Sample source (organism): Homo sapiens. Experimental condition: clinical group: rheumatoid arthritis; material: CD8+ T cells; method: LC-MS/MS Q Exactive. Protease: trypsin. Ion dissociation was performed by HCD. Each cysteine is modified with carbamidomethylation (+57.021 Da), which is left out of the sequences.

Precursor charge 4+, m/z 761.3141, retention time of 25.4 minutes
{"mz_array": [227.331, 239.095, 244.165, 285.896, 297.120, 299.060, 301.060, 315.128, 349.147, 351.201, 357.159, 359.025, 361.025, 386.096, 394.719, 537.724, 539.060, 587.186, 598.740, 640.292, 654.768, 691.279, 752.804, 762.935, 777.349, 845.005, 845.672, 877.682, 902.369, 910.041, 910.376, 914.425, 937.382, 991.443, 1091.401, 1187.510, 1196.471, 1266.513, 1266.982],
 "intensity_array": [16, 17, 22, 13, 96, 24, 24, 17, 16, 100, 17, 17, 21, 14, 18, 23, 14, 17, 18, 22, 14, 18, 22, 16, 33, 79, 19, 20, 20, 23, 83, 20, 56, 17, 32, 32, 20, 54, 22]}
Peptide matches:
* EGQPVCSQRGECLCGQCVCHSSDFGK (90%)
Formula: C119H188N40O44S5; Backbone bonds with an ion: 9 of 25; Species: Homo sapiens
Ions assigned:
  297.12 b(3)-H2O
  315.13 b(3)
  351.20 y(3)
  357.16 internal-PVC
  598.74 y(10) 2+
  640.29 y(6)
  691.28 y(12) 2+
  777.35 y(7)
  877.68 y(22) 3+
  910.04 y(23) 3+
  937.38 y(8)
  1196.47 y(10)
  1266.51 y(21) 2+